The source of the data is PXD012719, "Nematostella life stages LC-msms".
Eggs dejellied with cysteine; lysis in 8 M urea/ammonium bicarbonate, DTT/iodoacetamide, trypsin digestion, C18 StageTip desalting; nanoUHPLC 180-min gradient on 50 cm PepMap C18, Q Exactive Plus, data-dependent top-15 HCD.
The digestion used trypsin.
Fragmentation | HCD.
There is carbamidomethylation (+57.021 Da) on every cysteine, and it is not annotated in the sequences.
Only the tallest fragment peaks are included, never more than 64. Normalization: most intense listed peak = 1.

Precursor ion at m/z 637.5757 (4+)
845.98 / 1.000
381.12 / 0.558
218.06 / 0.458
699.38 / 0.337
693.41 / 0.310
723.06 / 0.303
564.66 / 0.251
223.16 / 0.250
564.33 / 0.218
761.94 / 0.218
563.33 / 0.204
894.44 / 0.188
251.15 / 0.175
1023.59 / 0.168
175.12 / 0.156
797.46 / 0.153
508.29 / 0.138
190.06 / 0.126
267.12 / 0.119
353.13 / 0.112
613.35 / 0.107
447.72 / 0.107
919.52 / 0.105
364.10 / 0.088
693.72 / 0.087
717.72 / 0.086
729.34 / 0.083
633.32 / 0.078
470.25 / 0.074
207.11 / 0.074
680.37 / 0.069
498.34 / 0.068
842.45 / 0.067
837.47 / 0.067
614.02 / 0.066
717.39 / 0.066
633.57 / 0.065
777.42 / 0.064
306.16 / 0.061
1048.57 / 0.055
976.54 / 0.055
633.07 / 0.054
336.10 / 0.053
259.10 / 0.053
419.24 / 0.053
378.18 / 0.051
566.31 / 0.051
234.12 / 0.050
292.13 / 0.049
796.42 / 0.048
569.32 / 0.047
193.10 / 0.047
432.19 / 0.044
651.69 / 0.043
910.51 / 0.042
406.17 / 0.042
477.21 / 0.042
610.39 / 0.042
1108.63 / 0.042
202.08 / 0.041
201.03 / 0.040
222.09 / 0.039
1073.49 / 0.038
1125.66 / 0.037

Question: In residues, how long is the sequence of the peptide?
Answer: 23 amino acid residues.

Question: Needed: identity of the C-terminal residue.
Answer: Arginine, symbol R.

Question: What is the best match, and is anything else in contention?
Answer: CGYAGSNFPAHIFPSMVGRPIIR
Match confidence: almost certain, 99%

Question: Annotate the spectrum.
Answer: y15(2+) at 845.98, b3 at 381.12, b2 at 218.06, y19(3+) at 699.38, y12(2+) at 693.41, y20(3+) at 723.06, y15(3+)+i at 564.66, int(HI-28) at 223.16, y15(3+) at 564.33, y13(2+) at 761.94, y10(2+) at 563.33, int(HI) at 251.15, y1 at 175.12, y14(2+) at 797.46, y13(3+) at 508.29, a2 at 190.06, a3 at 353.13, y16(3+) at 613.35, y16(2+) at 919.52, precursor-17(4+) at 633.32, y18(3+) at 680.37, y4 at 498.34, y15-17(2+) at 837.47, precursor-17(4+)+i at 633.57, y21(3+) at 777.42, int(PAH) at 306.16, y19(2+) at 1048.57, y17(2+) at 976.54, precursor-18(4+) at 633.07, int(GSN) at 259.10, int(PAHI) at 419.24, int(GYA) at 292.13, y22(3+) at 796.42, y16-18(2+) at 910.51, int(GSNF) at 406.17, y10-17 at 1108.63, int(SN) at 202.08, y10 at 1125.66

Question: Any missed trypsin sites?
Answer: No, none.